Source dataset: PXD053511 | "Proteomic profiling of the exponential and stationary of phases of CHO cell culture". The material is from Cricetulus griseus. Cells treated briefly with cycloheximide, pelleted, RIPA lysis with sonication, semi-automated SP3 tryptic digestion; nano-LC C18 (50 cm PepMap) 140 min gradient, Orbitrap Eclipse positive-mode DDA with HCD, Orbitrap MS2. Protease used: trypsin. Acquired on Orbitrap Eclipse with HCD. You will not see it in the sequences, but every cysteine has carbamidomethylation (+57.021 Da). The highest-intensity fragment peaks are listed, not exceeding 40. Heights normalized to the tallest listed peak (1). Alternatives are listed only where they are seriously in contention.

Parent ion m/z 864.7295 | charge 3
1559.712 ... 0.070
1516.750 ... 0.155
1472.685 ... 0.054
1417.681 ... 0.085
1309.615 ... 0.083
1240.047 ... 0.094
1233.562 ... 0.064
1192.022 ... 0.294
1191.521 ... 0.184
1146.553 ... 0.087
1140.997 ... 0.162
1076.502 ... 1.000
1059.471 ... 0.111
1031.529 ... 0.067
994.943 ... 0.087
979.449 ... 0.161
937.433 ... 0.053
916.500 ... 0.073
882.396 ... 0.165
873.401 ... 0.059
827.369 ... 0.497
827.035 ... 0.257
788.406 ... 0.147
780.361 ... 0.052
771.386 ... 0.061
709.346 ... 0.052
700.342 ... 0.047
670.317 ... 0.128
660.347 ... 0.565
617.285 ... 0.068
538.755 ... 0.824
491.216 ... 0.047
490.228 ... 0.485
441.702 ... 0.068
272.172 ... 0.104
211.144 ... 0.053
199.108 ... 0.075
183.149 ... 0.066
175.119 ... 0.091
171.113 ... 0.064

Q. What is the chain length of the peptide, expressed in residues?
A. Residue count: 20.

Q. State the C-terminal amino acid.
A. It is arginine (R).

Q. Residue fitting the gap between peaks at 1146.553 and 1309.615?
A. Observed difference: 163.062. Matching residue: tyrosine (Y). Residue mass: 163.063.

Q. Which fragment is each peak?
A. y1 (175.119) | y2 (272.172) | y5 (660.347) | y6 (788.406) | y7 (916.500) | y8 (1031.529) | y9 (1146.553) | y10 (1309.615) | y11 (1472.685) | y12 (1559.712) | y12^2 (780.361) | y13^2 (873.401) | y14^2 (937.433) | y15^2 (994.943) | y16^2 (1059.471) | y17^2 (1140.997) | y18^2 (1191.521) | y19^2 (1240.047) | y19^3 (827.035) | b2 (211.144) | y6-NH3 (771.386) | a2 (183.149) | int. PTYE (491.216) | y19^3 iso1 (827.369) | y18^2 iso1 (1192.022)

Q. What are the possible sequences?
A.
#1 IPTYEDQWSYYDDKQPYQPR 0.99